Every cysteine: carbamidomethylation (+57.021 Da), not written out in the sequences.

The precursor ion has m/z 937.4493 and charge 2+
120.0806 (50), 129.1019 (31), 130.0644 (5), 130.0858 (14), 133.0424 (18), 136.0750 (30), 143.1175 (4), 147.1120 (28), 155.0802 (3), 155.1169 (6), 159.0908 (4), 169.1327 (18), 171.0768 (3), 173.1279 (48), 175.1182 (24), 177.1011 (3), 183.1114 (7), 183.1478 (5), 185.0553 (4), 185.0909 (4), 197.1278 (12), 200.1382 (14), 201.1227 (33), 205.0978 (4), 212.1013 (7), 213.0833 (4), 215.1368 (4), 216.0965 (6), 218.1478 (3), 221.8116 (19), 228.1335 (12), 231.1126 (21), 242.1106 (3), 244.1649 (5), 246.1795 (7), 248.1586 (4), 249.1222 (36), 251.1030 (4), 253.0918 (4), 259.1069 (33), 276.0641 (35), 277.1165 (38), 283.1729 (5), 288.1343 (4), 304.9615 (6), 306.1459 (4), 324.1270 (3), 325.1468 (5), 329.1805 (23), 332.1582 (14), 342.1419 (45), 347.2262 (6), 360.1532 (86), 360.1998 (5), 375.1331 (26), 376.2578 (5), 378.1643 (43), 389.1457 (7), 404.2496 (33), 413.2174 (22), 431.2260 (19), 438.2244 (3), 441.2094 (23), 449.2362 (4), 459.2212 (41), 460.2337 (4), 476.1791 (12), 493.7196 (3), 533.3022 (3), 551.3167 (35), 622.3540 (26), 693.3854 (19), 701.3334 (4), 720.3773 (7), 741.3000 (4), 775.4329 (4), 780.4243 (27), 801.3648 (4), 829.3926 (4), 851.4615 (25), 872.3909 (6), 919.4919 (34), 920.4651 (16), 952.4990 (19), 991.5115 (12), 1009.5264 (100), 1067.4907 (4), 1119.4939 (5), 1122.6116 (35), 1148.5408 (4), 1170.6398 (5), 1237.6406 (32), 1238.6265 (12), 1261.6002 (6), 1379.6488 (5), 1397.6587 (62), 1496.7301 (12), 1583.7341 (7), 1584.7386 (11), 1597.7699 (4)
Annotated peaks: 147.1120 = y(1), 246.1795 = y(2), 347.2262 = y(3), 404.2496 = y(4), 551.3167 = y(5), 622.3540 = y(6), 693.3854 = y(7), 780.4243 = y(8), 851.4615 = y(9), 952.4990 = y(10), 1009.5264 = y(11), 1122.6116 = y(12), 1237.6406 = y(13), 1397.6587 = y(14), 1496.7301 = y(15), 1597.7699 = y(16), 277.1165 = b(2), 378.1643 = b(3), 129.1019 = y(1)-H2O, 130.0858 = y(1)-NH3, 533.3022 = y(5)-H2O, 991.5115 = y(11)-H2O, 1379.6488 = y(14)-H2O, 259.1069 = b(2)-H2O, 360.1532 = b(3)-H2O, 459.2212 = b(4)-H2O, 249.1222 = a(2), 173.1279 = int(TV-CO), 177.1011 = int(FG-CO), 183.1114 = int(TV-H2O), 201.1227 = int(TV), 205.0978 = int(FG), 276.0641 = int(CD), 288.1343 = int(FGT-H2O), 306.1459 = int(FGT), 375.1331 = int(VCD), 389.1457 = int(CDI), 476.1791 = int(TVCD), 120.0806 = Imm-F, 133.0424 = Imm-C(cam)
Assignment: EFTVCDIGTASAAFGTVK
Reliability: 0.99
Theoretical neutral mass: 1872.8928 Da; Precursor error: -4.6 ppm; Bonds covered: 16 of 17; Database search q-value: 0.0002; Protein's organism: Mus musculus; Residues the ladder does not order: E1-F2

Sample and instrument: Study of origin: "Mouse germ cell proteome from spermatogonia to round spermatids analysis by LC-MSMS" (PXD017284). The sample is from Mus musculus. Sample details: material: male germ cells; fraction: fraction 3. For digestion, trypsin was used. Instrument used: Q Exactive HF. Fragmentation used: HCD.